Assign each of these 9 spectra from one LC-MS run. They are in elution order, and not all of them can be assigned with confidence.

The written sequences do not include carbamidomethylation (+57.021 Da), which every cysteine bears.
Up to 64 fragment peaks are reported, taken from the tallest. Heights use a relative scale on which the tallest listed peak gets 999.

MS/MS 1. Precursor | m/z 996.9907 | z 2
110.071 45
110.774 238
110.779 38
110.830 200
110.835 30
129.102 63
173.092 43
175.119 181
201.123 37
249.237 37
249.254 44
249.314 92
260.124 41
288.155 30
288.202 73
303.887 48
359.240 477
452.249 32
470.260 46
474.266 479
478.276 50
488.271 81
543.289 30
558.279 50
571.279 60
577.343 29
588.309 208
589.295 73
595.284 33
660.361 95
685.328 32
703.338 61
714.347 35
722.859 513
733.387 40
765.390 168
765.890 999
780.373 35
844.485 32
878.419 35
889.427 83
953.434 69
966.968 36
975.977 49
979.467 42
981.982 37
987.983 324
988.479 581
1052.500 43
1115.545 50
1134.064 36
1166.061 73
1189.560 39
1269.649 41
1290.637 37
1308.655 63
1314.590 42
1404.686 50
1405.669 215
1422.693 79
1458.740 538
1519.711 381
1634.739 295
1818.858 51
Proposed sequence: SKFADLSEAANRNN[Deamidated]DALR
Conf.: 65%
Alternatives: SKFADLSEAANRN[Deamidated]NDALR, 30%
The site of the modification is ambiguous.
Protein match: Vimentin (VIM, P08670)
Protein's organism: Homo sapiens
Ions assigned for the first candidate: y1 = 175.119, int(LS) = 201.123, y2 = 288.202, y3 = 359.240, y4 = 474.266, y10++ = 558.279, y5-H2O = 571.279, y5 = 589.295, y6-H2O = 685.328, y6 = 703.338, y13-NH3++ = 714.347, y13++ = 722.859, y14++ = 780.373, b8 = 878.419, y16++ = 889.427, prec-H2O++ = 987.983, prec-NH3++ = 988.479, y10 = 1115.545, b12 = 1290.637, y12-NH3 = 1314.590, b13 = 1404.686, b14 = 1519.711, b15 = 1634.739, b17 = 1818.858

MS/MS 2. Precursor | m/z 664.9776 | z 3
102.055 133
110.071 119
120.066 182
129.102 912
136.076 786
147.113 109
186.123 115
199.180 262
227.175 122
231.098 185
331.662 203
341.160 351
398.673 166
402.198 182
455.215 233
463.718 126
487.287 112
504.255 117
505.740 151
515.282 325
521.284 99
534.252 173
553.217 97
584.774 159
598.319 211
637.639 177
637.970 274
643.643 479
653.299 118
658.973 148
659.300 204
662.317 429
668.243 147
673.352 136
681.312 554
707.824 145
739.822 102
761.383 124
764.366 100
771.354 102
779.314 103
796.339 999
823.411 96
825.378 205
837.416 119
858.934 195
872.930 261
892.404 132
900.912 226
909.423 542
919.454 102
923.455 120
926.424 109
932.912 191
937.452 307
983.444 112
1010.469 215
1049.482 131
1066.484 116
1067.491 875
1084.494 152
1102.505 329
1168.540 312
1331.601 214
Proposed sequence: KGTDIM[Oxidation]YTGTLDCW[Dioxidation]RK
Conf.: 90%
Alternatives: none in contention
Protein match: ADP/ATP translocase 2 (SLC25A5, P05141)
Protein's organism: Homo sapiens
Order taken from the database: T3-D4, W14-R15
Ions assigned: y1-H2O = 129.102, Imm-Y = 136.076, y1 = 147.113, b2 = 186.123, b6++ = 331.662, y4++ = 341.160, y5++ = 398.673, b4 = 402.198, y6++ = 455.215, b8++ = 463.718, a5 = 487.287, y3-NH3 = 504.255, y7++ = 505.740, b5 = 515.282, y3 = 521.284, y8++ = 534.252, y9++ = 584.774, b6-CH4SO = 598.319, prec-CH4SO+++ = 643.643, prec-H2O+++ = 658.973, prec-NH3+++ = 659.300, b6 = 662.317, y4 = 681.312, y11-CH4SO++ = 707.824, y11++ = 739.822, b7-CH4SO = 761.383, y5-NH3 = 779.314, y5 = 796.339, b7 = 825.378, y6-NH3 = 892.404, y15-CH4SO++ = 900.912, y6 = 909.423, b9-CH4SO = 919.454, b8 = 926.424, y15++ = 932.912, b9 = 983.444, y7 = 1010.469, y8-H2O = 1049.482, b10-H2O = 1066.484, y8 = 1067.491, b10 = 1084.494, y9 = 1168.540, y10 = 1331.601

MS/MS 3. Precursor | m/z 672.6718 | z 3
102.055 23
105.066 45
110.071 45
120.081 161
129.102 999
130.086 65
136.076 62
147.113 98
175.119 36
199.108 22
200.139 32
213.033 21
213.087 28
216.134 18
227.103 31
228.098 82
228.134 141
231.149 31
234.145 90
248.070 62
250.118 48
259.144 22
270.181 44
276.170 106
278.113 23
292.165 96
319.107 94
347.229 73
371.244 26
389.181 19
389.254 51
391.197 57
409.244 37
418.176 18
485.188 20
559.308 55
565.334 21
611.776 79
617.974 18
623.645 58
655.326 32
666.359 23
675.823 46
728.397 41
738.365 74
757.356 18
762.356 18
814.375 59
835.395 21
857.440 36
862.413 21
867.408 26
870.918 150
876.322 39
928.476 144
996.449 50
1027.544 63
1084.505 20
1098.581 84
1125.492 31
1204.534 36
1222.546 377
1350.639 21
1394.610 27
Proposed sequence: FKLNYKPEEEYP[Oxidation]DLSK
Conf.: 30%
Alternatives: none in contention
Ions assigned: Imm-E = 102.055, Imm-F = 120.081, y1-H2O = 129.102, y1-NH3 = 130.086, Imm-Y = 136.076, y1 = 147.113, y2-H2O = 216.134, y2 = 234.145, b2-NH3 = 259.144, b2 = 276.170, y3 = 347.229, b3-H2O = 371.244, b3 = 389.254, int(LNY) = 391.197, int(PEEE) = 485.188, y10++ = 611.776, y15+++ = 623.645, b5 = 666.359, y11++ = 675.823, y6 = 738.365, y12++ = 757.356, y13++ = 814.375, b13++ = 835.395, y14-NH3++ = 862.413, y7 = 867.408, y14++ = 870.918, y8 = 996.449, y9 = 1125.492, y10-H2O = 1204.534, y10 = 1222.546, y11 = 1350.639

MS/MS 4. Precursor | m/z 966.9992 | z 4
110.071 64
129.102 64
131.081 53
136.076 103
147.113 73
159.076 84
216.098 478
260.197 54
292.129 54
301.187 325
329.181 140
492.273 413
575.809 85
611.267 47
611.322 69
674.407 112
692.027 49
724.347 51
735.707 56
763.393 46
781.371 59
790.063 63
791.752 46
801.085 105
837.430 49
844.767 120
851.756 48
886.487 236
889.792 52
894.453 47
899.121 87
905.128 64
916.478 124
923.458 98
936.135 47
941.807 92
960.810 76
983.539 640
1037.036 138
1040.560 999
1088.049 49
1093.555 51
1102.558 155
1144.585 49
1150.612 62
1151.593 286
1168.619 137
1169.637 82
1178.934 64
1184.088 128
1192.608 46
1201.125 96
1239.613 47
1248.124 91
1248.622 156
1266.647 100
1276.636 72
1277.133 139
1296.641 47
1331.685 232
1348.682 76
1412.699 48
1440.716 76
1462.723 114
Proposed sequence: SAGLPSHSSVISQHSKGSKSPDLLMYQGPPDTAEIIK with an M+2 precursor
Conf.: 90%
Alternatives: none in contention
Protein match: Alpha-ketoglutarate dehydrogenase component 4 (KGD4, P82909)
Protein's organism: Homo sapiens
Order taken from the database: S1-A2, P5-V10, I11-D22, P30-D31, T32-I35
Ions assigned: Imm-H = 110.071, y1-H2O = 129.102, a2 = 131.081, Imm-Y = 136.076, y1 = 147.113, b2 = 159.076, b3 = 216.098, y2 = 260.197, int(YQ) = 292.129, a4 = 301.187, b4 = 329.181, y9++ = 492.273, y11-H2O++ = 575.809, int(PPDTAE) = 611.267, y6 = 674.407, b23+++ = 763.393, b24+++ = 801.085, b25+++ = 844.767, y8 = 886.487, b26+++ = 899.121, b10 = 923.458, b27+++ = 941.807, b28+++ = 960.810, y9 = 983.539, y10 = 1040.560, b22++ = 1088.049, y20-NH3++ = 1093.555, b23++ = 1144.585, y11-H2O = 1150.612, y11-NH3 = 1151.593, y11 = 1168.619, y33+++ = 1178.934, b24-NH3++ = 1192.608, b24++ = 1201.125, b36+++ = 1239.613, b25++ = 1266.647, y12 = 1331.685, b28++ = 1440.716, y13 = 1462.723

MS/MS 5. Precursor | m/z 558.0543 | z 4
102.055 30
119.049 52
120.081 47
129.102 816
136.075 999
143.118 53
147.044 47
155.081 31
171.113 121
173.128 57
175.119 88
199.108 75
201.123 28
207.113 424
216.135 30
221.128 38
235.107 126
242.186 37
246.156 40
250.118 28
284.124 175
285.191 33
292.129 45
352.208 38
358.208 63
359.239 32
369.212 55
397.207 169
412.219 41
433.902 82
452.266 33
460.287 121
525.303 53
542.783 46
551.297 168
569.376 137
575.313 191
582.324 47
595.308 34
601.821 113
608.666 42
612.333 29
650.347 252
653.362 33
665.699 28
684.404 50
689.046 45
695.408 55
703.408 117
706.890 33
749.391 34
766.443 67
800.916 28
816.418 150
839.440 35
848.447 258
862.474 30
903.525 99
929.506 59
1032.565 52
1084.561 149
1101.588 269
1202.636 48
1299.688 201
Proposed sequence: unknown

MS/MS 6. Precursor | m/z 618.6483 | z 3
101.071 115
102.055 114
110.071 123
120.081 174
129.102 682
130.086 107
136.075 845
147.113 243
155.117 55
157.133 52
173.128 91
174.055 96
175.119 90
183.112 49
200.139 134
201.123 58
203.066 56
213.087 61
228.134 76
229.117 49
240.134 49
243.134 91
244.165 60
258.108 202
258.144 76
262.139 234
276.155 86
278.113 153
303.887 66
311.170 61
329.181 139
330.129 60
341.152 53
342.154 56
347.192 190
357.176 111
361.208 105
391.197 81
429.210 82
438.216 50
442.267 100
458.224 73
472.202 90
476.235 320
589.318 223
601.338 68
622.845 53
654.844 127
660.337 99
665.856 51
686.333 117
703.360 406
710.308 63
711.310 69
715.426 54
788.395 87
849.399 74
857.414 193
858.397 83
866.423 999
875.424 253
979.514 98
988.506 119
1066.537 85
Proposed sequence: AKELW[Dioxidation]QSIYNLEAEK
Conf.: 90%
Alternatives: none in contention
Protein match: Troponin T, cardiac muscle (TNNT2, P45379)
Protein's organism: Homo sapiens
Order taken from the database: A1-K2
Ions assigned: Imm-Q = 101.071, Imm-E = 102.055, y1-H2O = 129.102, y1-NH3 = 130.086, Imm-Y = 136.075, y1 = 147.113, int(SI-CO) = 173.128, b2-NH3 = 183.112, b2 = 200.139, int(SI) = 201.123, int(NL) = 228.134, int(EL) = 243.134, y2-H2O = 258.144, y2 = 276.155, int(YN) = 278.113, b3-H2O = 311.170, b3 = 329.181, int(EAE) = 330.129, y3 = 347.192, int(NLE) = 357.176, int(IYN) = 391.197, b7-H2O++ = 429.210, b7++ = 438.216, b4 = 442.267, y4-H2O = 458.224, y4 = 476.235, y5 = 589.318, b5 = 660.337, y6-NH3 = 686.333, y6 = 703.360, b6 = 788.395, y7-NH3 = 849.399, b7-H2O = 857.414, b7-NH3 = 858.397, y7 = 866.423, b7 = 875.424, y8 = 979.514, b8 = 988.506, y9 = 1066.537

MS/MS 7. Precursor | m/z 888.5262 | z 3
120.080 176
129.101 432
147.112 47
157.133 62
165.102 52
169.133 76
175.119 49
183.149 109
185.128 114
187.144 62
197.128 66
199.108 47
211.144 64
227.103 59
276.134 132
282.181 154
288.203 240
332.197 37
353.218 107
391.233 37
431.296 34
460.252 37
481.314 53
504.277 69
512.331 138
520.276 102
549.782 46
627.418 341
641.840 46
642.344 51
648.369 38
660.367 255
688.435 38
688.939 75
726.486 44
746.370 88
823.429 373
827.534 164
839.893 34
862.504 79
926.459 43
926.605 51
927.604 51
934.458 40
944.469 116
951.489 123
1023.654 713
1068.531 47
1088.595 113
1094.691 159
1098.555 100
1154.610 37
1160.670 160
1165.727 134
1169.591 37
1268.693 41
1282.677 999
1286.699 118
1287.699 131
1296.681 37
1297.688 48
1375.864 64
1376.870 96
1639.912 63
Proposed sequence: TIKPPPVEPEPTPIAAPVTVPVVGKK with an M+2 precursor
Conf.: 90%
Alternatives: none in contention
Protein match: Titin (TTN, Q8WZ42)
Protein's organism: Homo sapiens
Order taken from the database: T1-E8, P9-E10, P11-T12, P13-I14, P21-V22, V23-K25
Ions assigned: y1-H2O = 129.101, y1 = 147.112, a2 = 187.144, b2-H2O = 197.128, int(PIA) = 282.181, int(PIAA) = 353.218, int(PPPV) = 391.233, y4 = 431.296, int(PVVGK) = 481.314, y10++ = 512.331, int(PPPVE) = 520.276, y6 = 627.418, y14++ = 688.435, y14++ 13C = 688.939, y7 = 726.486, y8 = 827.534, b8 = 862.504, y9 = 926.605, y9 13C = 927.604, y10 = 1023.654, b10 = 1088.595, y11 = 1094.691, y12 = 1165.727, b12-H2O = 1268.693, b12 = 1286.699, b12 13C = 1287.699, y14 = 1375.864, y14 13C = 1376.870

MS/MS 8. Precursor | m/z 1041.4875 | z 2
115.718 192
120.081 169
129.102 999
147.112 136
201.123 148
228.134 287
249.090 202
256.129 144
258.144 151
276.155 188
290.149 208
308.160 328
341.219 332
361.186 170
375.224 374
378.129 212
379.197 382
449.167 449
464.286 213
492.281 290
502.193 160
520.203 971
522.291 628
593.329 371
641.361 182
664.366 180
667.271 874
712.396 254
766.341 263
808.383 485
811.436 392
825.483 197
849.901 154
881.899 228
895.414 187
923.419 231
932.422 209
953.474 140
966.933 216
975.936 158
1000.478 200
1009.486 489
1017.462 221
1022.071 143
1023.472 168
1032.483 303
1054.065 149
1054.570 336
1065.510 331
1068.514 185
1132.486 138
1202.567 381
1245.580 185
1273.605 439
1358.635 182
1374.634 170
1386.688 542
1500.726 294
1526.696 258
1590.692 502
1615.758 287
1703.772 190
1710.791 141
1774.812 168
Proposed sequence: no confident match

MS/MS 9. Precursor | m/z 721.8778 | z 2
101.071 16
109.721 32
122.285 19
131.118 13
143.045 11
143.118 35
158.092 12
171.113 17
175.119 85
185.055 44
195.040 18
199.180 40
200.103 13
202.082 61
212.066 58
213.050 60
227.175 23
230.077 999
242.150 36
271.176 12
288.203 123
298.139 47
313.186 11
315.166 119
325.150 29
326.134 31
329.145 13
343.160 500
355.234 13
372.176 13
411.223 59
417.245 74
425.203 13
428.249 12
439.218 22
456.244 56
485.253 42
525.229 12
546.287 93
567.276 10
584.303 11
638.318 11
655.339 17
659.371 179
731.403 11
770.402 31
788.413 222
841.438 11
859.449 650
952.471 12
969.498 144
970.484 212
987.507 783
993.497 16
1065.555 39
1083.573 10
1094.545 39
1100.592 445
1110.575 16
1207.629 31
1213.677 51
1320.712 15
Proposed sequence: NN[Deamidated]LLQAELEELR
Conf.: 85%
Alternatives: N[Deamidated]NLLQAELEELR, 15%
The site of the modification is ambiguous.
Order taken from the database: N1-N2
Ions assigned for the first candidate: Imm-Q = 101.071, y1-NH3 = 158.092, y1 = 175.119, int(LL-CO) = 199.180, int(QA) = 200.103, a2 = 202.082, b2-H2O = 212.066, b2-NH3 = 213.050, int(LL) = 227.175, b2 = 230.077, int(LQ) = 242.150, y2-NH3 = 271.176, y2 = 288.203, int(LQA) = 313.186, a3 = 315.166, b3-H2O = 325.150, b3-NH3 = 326.134, int(QAE) = 329.145, b3 = 343.160, int(LLQ) = 355.234, int(ELE) = 372.176, y3 = 417.245, a4 = 428.249, b4-NH3 = 439.218, b4 = 456.244, y8-H2O++ = 485.253, y4 = 546.287, b5-NH3 = 567.276, b5 = 584.303, b6-NH3 = 638.318, b6 = 655.339, y5 = 659.371, y6-H2O = 770.402, y6 = 788.413, y7-H2O = 841.438, y7 = 859.449, y8-H2O = 969.498, y8-NH3 = 970.484, y8 = 987.507, y9-NH3 = 1083.573, y9 = 1100.592, y10 = 1213.677

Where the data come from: Sample origin: Homo sapiens. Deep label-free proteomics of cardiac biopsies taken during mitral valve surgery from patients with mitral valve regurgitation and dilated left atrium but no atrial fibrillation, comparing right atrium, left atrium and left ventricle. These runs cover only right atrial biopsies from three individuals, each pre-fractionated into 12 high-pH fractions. Conditions of this sample: material: right atrium biopsy; clinical group: mitral valve regurgitation; fraction: 2. The protease used was trypsin. Fragmentation: HCD; instrument: Q Exactive.